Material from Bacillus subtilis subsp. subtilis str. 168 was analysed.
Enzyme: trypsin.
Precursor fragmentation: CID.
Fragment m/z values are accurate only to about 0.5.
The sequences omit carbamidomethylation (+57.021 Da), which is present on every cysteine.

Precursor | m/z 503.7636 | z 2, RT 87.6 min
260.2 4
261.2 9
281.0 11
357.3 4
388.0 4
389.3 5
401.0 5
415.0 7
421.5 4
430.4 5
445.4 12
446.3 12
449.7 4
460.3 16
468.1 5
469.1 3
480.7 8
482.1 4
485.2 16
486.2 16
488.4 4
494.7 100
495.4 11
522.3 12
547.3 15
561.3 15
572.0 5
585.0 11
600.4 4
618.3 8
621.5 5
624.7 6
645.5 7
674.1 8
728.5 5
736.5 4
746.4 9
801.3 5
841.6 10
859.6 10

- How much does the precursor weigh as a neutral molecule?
  A neutral mass of 1005.513 Da follows from (m/z − 1.00728) × 2.

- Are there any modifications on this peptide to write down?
  No modifications to list.

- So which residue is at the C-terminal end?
  E (glutamate).

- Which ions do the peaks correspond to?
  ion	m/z
p-H2O^2	494.7
b4	460.3
b5	561.3
y5	547.3
y4	446.3
y8 or b8	859.6
b8-H2O	841.6
b7	746.4
y2	261.2
b7-H2O	728.5

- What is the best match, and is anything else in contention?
  FQLATGQLE
ID confidence: 99%